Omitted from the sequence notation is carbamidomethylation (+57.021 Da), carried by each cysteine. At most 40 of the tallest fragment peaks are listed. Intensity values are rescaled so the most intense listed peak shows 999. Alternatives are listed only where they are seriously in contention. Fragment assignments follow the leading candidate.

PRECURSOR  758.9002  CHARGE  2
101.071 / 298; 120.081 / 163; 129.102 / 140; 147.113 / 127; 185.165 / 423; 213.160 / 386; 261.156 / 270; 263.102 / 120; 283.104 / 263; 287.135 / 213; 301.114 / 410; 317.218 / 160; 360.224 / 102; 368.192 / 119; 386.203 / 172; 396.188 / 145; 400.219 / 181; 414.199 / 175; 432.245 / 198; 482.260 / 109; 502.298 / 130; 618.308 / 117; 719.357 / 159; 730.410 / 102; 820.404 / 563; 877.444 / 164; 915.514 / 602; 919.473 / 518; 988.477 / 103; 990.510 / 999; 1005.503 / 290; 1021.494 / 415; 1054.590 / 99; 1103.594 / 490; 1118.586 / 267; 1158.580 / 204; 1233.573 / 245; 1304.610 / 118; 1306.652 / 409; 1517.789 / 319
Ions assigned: 147.113 [y1 +K], 317.218 [y3 +GI], 432.245 [y4 +N(+0.98)], 618.308 [y6 +AD], 719.357 [y7 +T], 820.404 [y8 +T], 919.473 [y9 +V], 990.510 [y10 +A], 1103.594 [y11 +L], 301.114 [b3 +EGN], 414.199 [b4 +L], 129.102 [y1-H2O], 283.104 [b3-H2O], 396.188 [b4-H2O], 386.203 [a4]
Candidates:
#1 EGNLLAVTTADN(+0.98)GIK (0.90)
Modifications: deamidation on N12
Chemical formula: C64H109N17O25
Calculated mass: 1515.7781 Da
Mass error: +5.1 ppm
Neutral mass: 1515.786 Da
Residues whose order the peaks leave open: E1-N3, A10-D11, G13-I14

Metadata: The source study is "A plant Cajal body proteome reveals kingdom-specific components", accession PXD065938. The material is from Nicotiana benthamiana. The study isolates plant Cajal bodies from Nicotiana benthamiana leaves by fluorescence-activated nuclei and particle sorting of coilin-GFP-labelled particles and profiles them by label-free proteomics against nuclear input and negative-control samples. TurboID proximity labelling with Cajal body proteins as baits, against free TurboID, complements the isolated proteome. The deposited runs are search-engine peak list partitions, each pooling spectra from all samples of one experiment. Sample conditions: material: leaf nuclear fractions and isolated Cajal bodies; extract: fluorescence-activated sorted nuclei and particles, crosslink reversed; method: label-free, Orbitrap Exploris 480, top20 HCD; pooled peak list. Digestion enzyme: trypsin. Fragment peaks have been charge-reduced to 1+ wherever their charge could be determined.